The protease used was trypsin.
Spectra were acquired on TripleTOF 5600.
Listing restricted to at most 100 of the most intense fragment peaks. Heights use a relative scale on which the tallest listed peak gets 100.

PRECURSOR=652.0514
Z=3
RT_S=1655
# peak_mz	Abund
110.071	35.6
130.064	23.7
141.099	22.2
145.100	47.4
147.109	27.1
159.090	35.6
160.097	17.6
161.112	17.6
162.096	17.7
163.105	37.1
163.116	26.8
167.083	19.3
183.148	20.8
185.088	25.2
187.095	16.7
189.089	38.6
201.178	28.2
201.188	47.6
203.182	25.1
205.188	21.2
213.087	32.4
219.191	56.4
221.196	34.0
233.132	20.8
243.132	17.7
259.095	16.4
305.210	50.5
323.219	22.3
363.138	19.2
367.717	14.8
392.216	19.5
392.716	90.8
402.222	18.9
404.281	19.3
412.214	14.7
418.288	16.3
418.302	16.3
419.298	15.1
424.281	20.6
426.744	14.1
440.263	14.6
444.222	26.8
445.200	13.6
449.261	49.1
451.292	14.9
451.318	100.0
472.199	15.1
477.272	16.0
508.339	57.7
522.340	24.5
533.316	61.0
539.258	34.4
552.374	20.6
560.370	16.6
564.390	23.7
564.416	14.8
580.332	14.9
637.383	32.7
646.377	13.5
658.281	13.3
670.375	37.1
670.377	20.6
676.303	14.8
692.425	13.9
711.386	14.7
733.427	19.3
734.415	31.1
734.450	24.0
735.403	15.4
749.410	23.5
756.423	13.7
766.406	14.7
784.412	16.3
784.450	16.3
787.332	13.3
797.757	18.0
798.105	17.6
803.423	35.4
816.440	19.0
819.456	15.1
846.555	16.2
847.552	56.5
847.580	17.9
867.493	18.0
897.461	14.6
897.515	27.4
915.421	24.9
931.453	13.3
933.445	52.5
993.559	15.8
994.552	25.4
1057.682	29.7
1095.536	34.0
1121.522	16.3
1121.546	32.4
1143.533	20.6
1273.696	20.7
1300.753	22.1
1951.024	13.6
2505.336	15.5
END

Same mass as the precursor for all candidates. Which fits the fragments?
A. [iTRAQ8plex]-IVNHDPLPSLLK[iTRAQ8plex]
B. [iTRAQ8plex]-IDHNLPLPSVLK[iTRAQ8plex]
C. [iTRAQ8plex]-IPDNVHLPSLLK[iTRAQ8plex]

[iTRAQ8plex]-IDHNLPLPSVLK[iTRAQ8plex], labeled B. Counting the matched b and y ions gives 2 for A, 13 for B and 2 for C.

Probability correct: 0.99
Fragment annotation:
110.07	Imm-H
305.21	intact tag
392.72	b4++
418.30	b1
424.28	y5++
449.26	b5++
451.32	y1
533.32	b2
646.38	b9++
670.38	b3
766.41	b4-H2O
784.41	b4
847.55	y5
897.52	b5
994.55	b6
1057.68	y7
1273.70	b9-H2O